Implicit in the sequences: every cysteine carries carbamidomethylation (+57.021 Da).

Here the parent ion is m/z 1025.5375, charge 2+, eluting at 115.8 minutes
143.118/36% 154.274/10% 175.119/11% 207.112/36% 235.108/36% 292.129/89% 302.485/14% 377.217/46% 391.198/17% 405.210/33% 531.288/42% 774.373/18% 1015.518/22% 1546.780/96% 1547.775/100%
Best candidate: AYGIVPSSFLGALGADAGVER
Posterior probability: 90%
Modifications: none
Formula: C92H144N24O29
Calculated monoisotopic mass: 2049.0531 Da
Mass error: +3.6 ppm
Explained intensity: 87%
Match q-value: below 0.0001
Measured neutral mass: 2049.060 Da
Assigned peaks: 1547.775 = y16+i | 1546.780 = y16 | 292.129 = b3 | 377.217 = a4 | 531.288 = y5 | 235.108 = b2 | 207.112 = a2 | 405.210 = b4 | 1015.518 = y11 | 774.373 = y8 | 175.119 = y1

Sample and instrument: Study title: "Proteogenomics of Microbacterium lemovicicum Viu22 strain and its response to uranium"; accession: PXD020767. Sample: Microbacterium sp. LEw-1055. Experimental condition: strain: Viu22. Protease used: trypsin. Note that the instrument was Q Exactive HF.